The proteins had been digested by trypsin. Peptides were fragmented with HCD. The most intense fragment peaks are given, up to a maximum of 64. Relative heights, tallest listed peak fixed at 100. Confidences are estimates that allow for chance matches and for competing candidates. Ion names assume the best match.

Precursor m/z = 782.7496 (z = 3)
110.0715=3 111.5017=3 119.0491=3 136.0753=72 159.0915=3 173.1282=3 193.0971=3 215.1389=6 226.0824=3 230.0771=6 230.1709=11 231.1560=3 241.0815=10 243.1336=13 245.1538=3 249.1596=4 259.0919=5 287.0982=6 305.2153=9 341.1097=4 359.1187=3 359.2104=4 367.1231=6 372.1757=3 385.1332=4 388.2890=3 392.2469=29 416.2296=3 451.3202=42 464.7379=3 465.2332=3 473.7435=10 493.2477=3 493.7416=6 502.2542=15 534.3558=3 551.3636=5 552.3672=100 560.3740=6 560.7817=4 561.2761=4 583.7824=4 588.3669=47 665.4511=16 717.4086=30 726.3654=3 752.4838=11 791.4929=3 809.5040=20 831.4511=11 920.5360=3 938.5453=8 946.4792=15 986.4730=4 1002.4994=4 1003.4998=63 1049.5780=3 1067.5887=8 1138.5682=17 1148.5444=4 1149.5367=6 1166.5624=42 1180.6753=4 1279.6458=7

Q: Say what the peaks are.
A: {"552.3672": "y2", "136.0753": "immonium Y", "1003.4998": "b7", "588.3669": "b3", "1166.5624": "b8", "451.3202": "y1", "717.4086": "b4", "392.2469": "b1", "809.5040": "y5", "1138.5682": "a8", "665.4511": "y3", "946.4792": "b6", "243.1336": "int IE", "752.4838": "y4", "831.4511": "b5", "241.0815": "int EE-H2O", "305.2153": "whole tag", "1067.5887": "y7", "938.5453": "y6", "1279.6458": "b9", "287.0982": "int NDG", "230.0771": "int ND", "1149.5367": "b8-NH3", "560.3740": "a3", "215.1389": "int IT", "259.0919": "int EE", "986.4730": "b7-NH3", "1148.5444": "b8-H2O", "341.1097": "int END-H2O", "1180.6753": "y8", "1049.5780": "y7-H2O", "359.1187": "int END", "920.5360": "y6-H2O", "791.4929": "y5-H2O", "534.3558": "y2-H2O", "372.1757": "int IEE"}

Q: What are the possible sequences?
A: {"(+304.21)-SPVENDGYIEEGSITK(+304.21)": "firm, 99%"}